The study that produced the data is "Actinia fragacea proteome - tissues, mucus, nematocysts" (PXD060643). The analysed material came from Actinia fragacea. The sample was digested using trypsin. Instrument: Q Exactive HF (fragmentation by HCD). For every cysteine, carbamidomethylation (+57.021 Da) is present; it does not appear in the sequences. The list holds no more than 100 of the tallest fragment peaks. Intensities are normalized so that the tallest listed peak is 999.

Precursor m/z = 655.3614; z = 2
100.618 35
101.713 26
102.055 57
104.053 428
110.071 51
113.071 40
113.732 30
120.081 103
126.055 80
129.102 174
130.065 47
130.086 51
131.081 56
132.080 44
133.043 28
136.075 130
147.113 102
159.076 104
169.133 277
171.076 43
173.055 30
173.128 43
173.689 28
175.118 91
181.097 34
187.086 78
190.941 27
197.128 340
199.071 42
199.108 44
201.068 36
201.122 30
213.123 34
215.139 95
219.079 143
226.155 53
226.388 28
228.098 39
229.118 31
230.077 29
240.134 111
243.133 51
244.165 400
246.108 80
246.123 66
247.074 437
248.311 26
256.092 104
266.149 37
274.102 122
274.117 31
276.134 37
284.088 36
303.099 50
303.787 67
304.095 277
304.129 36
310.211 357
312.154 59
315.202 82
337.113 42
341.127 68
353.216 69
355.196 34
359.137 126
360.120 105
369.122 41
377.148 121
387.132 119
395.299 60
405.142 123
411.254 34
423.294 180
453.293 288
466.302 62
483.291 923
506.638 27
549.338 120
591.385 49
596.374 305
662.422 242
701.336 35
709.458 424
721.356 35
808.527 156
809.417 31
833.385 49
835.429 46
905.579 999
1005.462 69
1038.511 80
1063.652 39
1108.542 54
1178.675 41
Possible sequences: {"MDGTPVIIPAAPK": 0.99}
Chemical formula: C59H100N14O17S
Theoretical neutral mass: 1308.7112 Da
Precursor mass error: -2.2 ppm
Intensity explained: 70%
Bonds covered: 11 of 12
Neutral mass: 1308.708 Da
Order not fixed by the main ion series: P9-A10
Peaks accounted for:
- y1, 147.11
- y2, 244.17
- y3, 315.20
- y5, 483.29
- y6, 596.37
- y7, 709.46
- y8, 808.53
- y9, 905.58
- y9^2, 453.29
- y11, 1063.65
- y12, 1178.68
- b2, 247.07
- b3, 304.10
- b4, 405.14
- y1-H2O, 129.10
- y1-NH3, 130.09
- y2-H2O, 226.16
- b4-H2O, 387.13
- b8-H2O, 809.42
- a2, 219.08
- a4, 377.15
- GT-CO internal, 131.08
- GT internal, 159.08
- PV-CO internal, 169.13
- DG internal, 173.06
- TP-H2O internal, 181.10
- PV internal, 197.13
- TP internal, 199.11
- PAA internal, 240.13
- DGT-H2O internal, 256.09
- DGT internal, 274.10
- PVI internal, 310.21
- IPAA internal, 353.22
- GTPV internal, 355.20
- PVII internal, 423.29
- PVIIPA internal, 591.39
- imm. M, 104.05